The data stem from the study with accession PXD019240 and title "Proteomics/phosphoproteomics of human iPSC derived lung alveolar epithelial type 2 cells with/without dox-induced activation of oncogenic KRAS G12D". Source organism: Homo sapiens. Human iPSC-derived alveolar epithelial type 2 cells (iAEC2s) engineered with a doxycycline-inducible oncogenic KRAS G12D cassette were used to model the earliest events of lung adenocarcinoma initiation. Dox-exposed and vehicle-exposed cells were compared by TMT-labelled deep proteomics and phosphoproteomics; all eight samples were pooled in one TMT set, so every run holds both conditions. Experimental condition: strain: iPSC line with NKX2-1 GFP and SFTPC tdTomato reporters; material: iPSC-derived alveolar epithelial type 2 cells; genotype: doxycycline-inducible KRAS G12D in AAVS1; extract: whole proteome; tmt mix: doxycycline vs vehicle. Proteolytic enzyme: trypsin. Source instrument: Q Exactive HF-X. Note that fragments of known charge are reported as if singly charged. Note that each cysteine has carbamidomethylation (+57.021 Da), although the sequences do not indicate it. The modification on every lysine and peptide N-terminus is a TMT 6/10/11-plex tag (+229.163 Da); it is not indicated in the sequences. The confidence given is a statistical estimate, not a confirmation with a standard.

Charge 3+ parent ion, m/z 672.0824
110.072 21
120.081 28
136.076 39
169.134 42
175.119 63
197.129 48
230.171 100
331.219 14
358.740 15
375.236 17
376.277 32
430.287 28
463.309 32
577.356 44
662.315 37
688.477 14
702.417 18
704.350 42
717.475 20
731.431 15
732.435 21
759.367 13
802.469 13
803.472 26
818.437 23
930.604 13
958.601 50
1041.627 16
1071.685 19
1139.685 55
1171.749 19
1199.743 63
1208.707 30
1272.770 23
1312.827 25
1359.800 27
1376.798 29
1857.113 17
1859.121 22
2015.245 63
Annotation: 175.119 = y1, 702.417 = y6, 358.740 = b2++, 958.601 = b4, 1071.685 = b5, 1199.743 = b6, 1312.827 = b7, 688.477 = a2, 930.604 = a4, 1171.749 = a6, 230.171 = cleaved tag
Shortlist:
1. KELELQILTEAIR | confident
Modifications: only the fixed ones
Formula: C85[13C]8H162N20[15N]2O26
Precursor mass error: +0.7 ppm
Matched intensity: 32%
Cleavages seen: 6 of 12
Protein: Rho guanine nucleotide exchange factor 7 (ARHGEF7, Q14155)
Precursor neutral mass: 2013.225 Da